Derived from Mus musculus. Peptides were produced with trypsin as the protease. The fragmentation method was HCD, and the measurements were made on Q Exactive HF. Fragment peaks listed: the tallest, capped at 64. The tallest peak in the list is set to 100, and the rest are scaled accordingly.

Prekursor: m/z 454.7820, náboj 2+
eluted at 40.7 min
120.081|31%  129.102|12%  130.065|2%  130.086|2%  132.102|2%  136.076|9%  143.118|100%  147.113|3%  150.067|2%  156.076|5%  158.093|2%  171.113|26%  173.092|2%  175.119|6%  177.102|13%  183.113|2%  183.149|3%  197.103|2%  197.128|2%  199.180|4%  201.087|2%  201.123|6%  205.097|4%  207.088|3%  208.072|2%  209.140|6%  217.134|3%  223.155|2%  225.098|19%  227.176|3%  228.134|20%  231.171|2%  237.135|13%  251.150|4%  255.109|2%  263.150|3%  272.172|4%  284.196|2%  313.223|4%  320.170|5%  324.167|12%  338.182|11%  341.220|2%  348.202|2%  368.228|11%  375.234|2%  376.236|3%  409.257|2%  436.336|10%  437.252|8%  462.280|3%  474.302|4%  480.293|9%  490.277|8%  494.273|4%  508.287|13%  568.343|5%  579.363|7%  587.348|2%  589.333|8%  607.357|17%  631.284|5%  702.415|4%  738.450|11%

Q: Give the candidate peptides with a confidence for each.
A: AVGLISHVL
Probability correct: 98%
Alternatives: -

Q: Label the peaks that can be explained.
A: {"y1 +L": 132.102, "y2 +V": 231.171, "y3 +H": 368.228, "y5 +IS": 568.343, "y7 +GL": 738.450, "b2 +AV": 171.113, "b3 +G": 228.134, "b4 +L": 341.220, "y4-18": 437.252, "a2": 143.118, "a4": 313.223, "int. GLI": 284.196, "int. ISH-18": 320.170, "int. SHV": 324.167, "int. ISH": 338.182}